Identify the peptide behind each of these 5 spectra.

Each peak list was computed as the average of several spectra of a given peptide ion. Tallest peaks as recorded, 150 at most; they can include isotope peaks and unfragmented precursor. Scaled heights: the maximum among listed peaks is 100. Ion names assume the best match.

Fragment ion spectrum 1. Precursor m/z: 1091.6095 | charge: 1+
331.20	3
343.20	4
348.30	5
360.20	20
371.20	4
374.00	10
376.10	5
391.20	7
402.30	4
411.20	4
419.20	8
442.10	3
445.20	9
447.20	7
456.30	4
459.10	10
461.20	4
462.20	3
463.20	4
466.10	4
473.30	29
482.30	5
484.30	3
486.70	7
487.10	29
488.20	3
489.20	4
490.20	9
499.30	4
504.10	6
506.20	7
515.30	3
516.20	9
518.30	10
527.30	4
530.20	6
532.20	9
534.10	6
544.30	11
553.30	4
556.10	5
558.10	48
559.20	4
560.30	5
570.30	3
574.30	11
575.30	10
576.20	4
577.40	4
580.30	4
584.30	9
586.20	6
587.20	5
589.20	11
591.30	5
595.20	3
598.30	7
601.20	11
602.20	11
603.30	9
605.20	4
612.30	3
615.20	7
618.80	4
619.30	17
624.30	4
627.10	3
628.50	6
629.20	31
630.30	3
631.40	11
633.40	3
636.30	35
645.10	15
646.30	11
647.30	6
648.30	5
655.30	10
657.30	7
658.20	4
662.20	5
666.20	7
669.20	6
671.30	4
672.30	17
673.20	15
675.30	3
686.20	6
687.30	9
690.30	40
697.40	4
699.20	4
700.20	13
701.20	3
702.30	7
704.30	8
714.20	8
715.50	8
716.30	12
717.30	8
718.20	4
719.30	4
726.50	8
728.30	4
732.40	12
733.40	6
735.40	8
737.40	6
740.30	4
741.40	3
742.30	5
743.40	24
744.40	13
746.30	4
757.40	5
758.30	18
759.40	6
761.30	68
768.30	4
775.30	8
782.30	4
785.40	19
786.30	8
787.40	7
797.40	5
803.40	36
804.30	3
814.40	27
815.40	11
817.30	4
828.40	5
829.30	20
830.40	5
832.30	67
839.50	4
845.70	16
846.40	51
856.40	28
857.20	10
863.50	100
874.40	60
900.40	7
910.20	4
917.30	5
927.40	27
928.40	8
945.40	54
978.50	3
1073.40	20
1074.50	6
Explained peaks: 360.20 (y4); 473.30 (y5); 636.30 (y6); 735.40 (y7); 863.50 (y8); 619.30 (b5); 732.40 (b6); 803.40 (b7); 874.40 (b8); 945.40 (b9); 601.20 (b5-H2O); 785.40 (b7-H2O); 856.40 (b8-H2O); 927.40 (b9-H2O); 846.40 (a8); 733.40 (b6 13C); 786.30 (b7-H2O 13C); 804.30 (b7 13C); 928.40 (b9-H2O 13C)
Interpretation: IDQVYLAAAK (prob. 99%)
PTMs: none
Explained intensity: 32%
Species: Escherichia coli

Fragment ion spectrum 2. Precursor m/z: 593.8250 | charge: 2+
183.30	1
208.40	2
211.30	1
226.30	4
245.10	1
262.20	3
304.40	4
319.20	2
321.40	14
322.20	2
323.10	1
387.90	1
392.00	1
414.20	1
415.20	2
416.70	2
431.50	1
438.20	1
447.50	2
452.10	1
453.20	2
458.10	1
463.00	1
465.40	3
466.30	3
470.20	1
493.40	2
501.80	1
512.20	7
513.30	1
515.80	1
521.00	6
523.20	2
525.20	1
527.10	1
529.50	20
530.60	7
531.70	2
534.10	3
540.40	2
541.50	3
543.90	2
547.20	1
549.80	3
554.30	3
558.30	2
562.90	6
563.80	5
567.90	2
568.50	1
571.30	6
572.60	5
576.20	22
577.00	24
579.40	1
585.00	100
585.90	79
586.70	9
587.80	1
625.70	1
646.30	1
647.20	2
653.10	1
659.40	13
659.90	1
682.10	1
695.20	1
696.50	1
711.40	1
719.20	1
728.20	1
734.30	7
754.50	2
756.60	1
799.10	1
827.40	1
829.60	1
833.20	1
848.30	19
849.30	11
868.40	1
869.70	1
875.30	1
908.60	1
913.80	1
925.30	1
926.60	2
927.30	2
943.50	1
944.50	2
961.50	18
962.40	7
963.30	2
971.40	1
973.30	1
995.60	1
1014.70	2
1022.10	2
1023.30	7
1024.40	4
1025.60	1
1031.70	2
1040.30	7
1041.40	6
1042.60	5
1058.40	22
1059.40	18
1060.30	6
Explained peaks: 534.10 (y5); 647.20 (y6); 734.30 (y7); 848.30 (y8); 961.50 (y9); 1058.40 (y10); 529.50 (y10^2); 540.40 (b5); 754.50 (b7); 944.50 (y9-NH3); 523.20 (b5-NH3); 1023.30 (b10-NH3); 585.00 (p-H2O^2); 849.30 (y8 13C); 962.40 (y9 13C); 1024.40 (b10-NH3 13C); 1059.40 (y10 13C)
Interpretation: KPLNSLTNGDK (prob. 99%)
PTMs: none
Explained intensity: 42%
Species: Escherichia coli

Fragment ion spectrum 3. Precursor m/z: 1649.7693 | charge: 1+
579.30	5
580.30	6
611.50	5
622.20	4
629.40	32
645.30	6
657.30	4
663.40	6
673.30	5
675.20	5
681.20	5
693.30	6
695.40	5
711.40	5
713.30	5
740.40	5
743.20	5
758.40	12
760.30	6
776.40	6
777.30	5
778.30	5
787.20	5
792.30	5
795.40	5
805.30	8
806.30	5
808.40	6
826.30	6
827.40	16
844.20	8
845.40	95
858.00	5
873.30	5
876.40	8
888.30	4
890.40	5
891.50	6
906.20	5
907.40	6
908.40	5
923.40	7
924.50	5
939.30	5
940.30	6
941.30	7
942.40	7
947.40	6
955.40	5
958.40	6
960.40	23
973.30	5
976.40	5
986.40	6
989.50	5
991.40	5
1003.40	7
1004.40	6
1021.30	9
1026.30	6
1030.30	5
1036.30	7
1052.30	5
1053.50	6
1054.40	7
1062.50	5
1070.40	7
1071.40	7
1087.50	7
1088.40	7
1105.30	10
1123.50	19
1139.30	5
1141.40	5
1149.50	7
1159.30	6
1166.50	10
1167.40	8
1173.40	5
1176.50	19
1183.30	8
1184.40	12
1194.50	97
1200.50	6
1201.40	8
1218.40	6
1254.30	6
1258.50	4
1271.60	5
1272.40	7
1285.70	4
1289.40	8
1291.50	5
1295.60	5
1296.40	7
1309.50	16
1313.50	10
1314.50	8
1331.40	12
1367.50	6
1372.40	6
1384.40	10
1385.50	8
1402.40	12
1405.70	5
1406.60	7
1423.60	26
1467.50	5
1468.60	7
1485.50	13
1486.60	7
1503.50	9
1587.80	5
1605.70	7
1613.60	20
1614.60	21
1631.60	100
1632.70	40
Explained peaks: 629.40 (y5); 758.40 (y6); 845.40 (y7); 960.40 (y8); 1123.50 (y9); 1194.50 (y10); 1309.50 (y11); 1423.60 (y12); 1021.30 (b9); 1184.40 (b10); 1331.40 (b11); 1402.40 (b12); 1503.50 (b13); 827.40 (y7-H2O); 1176.50 (y10-H2O); 1166.50 (b10-H2O); 1313.50 (b11-H2O); 1384.40 (b12-H2O); 1485.50 (b13-H2O); 1631.60 (p-H2O); 1167.40 (b10-H2O 13C); 1314.50 (b11-H2O 13C); 1385.50 (b12-H2O 13C); 1486.60 (b13-H2O 13C)
Interpretation: LINDAYDSEYFATK (prob. 99%)
PTMs: none
Explained intensity: 49%
Species: Escherichia coli

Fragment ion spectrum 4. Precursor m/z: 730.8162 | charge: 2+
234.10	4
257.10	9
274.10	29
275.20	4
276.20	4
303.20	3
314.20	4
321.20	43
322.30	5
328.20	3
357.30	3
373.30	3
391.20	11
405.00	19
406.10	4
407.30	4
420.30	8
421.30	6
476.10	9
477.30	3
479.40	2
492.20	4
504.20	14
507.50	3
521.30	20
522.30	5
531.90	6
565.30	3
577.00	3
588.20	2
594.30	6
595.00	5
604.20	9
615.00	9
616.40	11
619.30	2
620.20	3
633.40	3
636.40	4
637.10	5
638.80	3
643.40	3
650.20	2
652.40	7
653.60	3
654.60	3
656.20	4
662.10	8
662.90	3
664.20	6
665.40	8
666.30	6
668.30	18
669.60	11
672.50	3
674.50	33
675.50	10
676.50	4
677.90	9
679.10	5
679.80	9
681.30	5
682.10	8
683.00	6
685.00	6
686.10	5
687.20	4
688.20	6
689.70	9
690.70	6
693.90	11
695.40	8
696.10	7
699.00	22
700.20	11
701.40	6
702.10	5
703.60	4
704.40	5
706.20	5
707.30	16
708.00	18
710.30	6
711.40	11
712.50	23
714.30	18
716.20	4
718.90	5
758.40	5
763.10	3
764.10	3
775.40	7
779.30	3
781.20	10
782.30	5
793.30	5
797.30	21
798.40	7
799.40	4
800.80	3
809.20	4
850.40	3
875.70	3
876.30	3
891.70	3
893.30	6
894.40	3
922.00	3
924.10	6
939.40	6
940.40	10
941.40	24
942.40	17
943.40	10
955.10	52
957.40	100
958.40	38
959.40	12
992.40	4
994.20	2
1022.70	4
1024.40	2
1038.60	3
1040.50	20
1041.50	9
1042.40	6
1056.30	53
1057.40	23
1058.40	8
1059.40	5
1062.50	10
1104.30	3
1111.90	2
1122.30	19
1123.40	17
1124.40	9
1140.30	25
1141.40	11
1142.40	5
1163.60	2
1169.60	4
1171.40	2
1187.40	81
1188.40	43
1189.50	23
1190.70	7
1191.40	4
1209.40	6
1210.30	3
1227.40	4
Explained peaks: 234.10 (y2); 321.20 (y3); 420.30 (y4); 521.30 (y5); 668.30 (y6); 797.30 (y7); 957.40 (y8); 1056.30 (y9); 1187.40 (y10); 674.50 (y11^2); 274.10 (b2); 405.00 (b3); 504.20 (b4); 664.20 (b5); 793.30 (b6); 1140.30 (b9); 1227.40 (b10); 779.30 (y7-H2O); 1122.30 (b9-H2O); 1209.40 (b10-H2O); 476.10 (a4); 940.40 (b7 or y8-NH3); 406.10 (b3 13C); 522.30 (y5 13C); 798.40 (y7 13C); 958.40 (y8 13C); 1057.40 (y9 13C); 1141.40 (b9 13C); 1188.40 (y10 13C); 1210.30 (b10-H2O 13C)
Interpretation: LC(+57.02)MVC(+57.02)EM(+15.99)TVSSK (prob. 99%)
PTMs: carbamidomethylation on C2, carbamidomethylation on C5 and oxidation on M7
Explained intensity: 44%
Species: Escherichia coli

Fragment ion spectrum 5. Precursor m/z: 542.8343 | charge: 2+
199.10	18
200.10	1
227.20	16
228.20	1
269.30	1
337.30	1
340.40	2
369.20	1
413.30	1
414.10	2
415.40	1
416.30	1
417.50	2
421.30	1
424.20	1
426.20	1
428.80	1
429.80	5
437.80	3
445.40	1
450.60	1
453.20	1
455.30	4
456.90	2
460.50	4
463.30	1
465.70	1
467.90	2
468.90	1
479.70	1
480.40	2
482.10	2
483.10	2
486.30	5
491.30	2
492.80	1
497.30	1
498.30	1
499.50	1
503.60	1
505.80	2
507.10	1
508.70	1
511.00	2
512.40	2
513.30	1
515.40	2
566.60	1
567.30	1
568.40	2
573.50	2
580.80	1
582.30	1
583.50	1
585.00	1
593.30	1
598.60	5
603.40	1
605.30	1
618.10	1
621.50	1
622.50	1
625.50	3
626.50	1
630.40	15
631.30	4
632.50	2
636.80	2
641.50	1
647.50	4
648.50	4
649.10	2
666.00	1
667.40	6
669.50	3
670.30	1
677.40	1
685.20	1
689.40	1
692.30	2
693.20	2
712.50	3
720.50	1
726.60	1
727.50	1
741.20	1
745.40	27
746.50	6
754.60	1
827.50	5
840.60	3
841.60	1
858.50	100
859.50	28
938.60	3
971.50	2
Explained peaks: 630.40 (y6); 745.40 (y7); 858.50 (y8); 429.80 (y8^2); 486.30 (y9^2); 227.20 (b2); 455.30 (b4); 625.50 (b6); 938.60 (b9); 840.60 (y8-H2O); 199.10 (a2); 626.50 (b6 13C); 631.30 (y6 13C); 746.50 (y7 13C); 841.60 (y8-H2O 13C); 859.50 (y8 13C)
Interpretation: LIIDGIEALK (prob. 99%)
PTMs: none
Explained intensity: 65%
Species: Escherichia coli

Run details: The biological material was derived from Escherichia coli. Acquired with CID fragmentation. Fragment m/z values are accurate only to about 0.5.